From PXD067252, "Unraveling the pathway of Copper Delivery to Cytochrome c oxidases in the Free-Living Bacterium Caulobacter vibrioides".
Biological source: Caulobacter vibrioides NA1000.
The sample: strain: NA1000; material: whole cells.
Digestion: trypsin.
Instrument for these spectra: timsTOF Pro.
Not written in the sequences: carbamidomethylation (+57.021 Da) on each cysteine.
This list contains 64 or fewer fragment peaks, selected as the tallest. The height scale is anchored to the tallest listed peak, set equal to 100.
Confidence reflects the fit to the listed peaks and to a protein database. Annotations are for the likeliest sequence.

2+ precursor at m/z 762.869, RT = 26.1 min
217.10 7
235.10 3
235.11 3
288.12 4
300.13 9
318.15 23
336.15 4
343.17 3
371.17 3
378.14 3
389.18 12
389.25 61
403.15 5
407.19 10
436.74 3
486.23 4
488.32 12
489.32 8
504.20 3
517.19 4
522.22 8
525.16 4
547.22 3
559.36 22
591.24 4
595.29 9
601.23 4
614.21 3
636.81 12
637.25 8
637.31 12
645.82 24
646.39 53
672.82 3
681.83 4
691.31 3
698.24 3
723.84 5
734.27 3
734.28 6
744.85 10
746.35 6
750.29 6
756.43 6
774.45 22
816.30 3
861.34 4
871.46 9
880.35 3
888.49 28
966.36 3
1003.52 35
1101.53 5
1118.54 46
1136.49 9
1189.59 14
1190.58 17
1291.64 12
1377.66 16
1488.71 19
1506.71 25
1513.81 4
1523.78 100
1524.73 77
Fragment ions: 217.10 [b2-H2O], 235.11 [b2], 288.12 [int(TAD)], 318.15 [b3-H2O], 336.15 [b3], 389.18 [b4-H2O], 389.25 [y3], 403.15 [int(TADD)], 407.19 [b4], 488.32 [y4], 504.20 [b5-H2O], 522.22 [b5], 559.36 [y5], 595.29 [y11++], 636.81 [y12-H2O++], 637.25 [b6], 637.31 [y12-NH3++], 645.82 [y12++], 646.39 [y6], 734.27 [b7-NH3], 756.43 [y7-H2O], 774.45 [y7], 861.34 [b8-H2O], 871.46 [y8-NH3], 888.49 [y8], 966.36 [b9], 1003.52 [y9], 1101.53 [y10-NH3], 1118.54 [y10], 1136.49 [b11], 1189.59 [y11], 1377.66 [y13], 1524.73 [precursor]
Candidate: FSTADDNQSAVTIR [confident]
Modifications: none
Molecular formula: C63H101N19O25
Theoretical neutral mass: 1523.7216 Da
Share of listed intensity explained: 66%
Cleavages seen: 11 of 13
Protein's organism: Caulobacter vibrioides
Neutral mass: 1523.723 Da
Cleavage: one end was not made by the enzyme
Residues whose order the peaks leave open: T12-R14